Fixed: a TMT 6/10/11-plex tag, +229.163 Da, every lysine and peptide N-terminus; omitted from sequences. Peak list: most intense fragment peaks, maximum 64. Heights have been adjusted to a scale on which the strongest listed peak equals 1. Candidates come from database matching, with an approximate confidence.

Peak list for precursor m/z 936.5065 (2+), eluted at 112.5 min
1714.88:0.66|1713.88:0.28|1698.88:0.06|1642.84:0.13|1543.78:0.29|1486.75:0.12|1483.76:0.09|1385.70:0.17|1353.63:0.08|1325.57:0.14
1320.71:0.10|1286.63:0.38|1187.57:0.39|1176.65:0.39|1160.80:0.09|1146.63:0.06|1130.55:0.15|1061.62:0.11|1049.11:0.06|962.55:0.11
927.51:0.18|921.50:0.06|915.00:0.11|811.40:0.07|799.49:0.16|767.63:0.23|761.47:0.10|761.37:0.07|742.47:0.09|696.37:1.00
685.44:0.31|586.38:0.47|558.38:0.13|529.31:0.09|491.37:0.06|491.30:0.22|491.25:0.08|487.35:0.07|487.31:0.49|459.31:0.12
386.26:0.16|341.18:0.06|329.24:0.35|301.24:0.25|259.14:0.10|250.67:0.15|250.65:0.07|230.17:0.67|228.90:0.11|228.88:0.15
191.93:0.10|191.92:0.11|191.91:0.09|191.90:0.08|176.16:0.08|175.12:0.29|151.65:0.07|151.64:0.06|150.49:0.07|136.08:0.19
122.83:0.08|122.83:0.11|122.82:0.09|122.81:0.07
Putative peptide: VGTVVGGYVDSGYITR
Est. probability: 0.99
Modified residues: only the fixed ones
Calculated mass: 1870.9992 Da
Matched intensity: 64%
Bonds covered: 13 of 15
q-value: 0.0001
Source protein: Translation initiation factor IF-2 (infB, A0AAP7FWB1)
Observed mass: 1870.998 Da
Fragment ions: {"175.12": "y1", "696.37": "y6", "811.40": "y7", "1130.55": "y10", "1187.57": "y11", "1286.63": "y12", "1385.70": "y13", "1486.75": "y14", "1543.78": "y15", "329.24": "b1", "386.26": "b2", "487.31": "b3", "586.38": "b4", "685.44": "b5", "742.47": "b6", "799.49": "b7", "962.55": "b8", "1061.62": "b9", "1176.65": "b10", "1320.71": "b12", "1483.76": "b13", "259.14": "y2-NH3", "301.24": "a1", "459.31": "a3", "558.38": "a4", "927.51": "precursor-H2O++", "136.08": "imm. Y", "230.17": "whole tag"}

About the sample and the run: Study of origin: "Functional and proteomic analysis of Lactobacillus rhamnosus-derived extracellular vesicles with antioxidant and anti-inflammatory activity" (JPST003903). Sampled organism(s): Lacticaseibacillus rhamnosus. The proteins were cleaved with trypsin. The technique used to fragment the peptides was HCD.